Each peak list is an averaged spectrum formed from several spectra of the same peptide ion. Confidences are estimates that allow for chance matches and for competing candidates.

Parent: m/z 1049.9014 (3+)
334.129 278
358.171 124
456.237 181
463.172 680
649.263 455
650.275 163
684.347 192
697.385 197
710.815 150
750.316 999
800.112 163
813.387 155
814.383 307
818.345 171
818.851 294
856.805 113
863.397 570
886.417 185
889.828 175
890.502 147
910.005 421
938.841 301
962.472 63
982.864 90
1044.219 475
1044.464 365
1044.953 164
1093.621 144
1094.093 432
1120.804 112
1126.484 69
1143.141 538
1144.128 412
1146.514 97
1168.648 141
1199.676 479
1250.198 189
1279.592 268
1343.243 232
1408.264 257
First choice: NIEVEVEKPLGLALGQKPGGGVVITSVESGGN [90%]
Chemical formula: C137H231N37O47; Cleavages seen: 10 of 31; Residues the ladder does not order: N1-V4, E5-V6, K8-K17, P18-V22, S26-V27, S29-N32
Peak annotations: y8 750.316, y5 463.172, y9 863.397, b23++ 1143.141, b24++ 1199.676, parent-NH3+++ 1044.219, y7 649.263, b17++ 910.005, y4 334.129, b27++ 1343.243, b6 684.347, b25++ 1250.198, b4 456.237, y7 M+1 650.275, b7 813.387, y10 962.472

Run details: Biological source: Zea mays. Which fragmentation method? CID.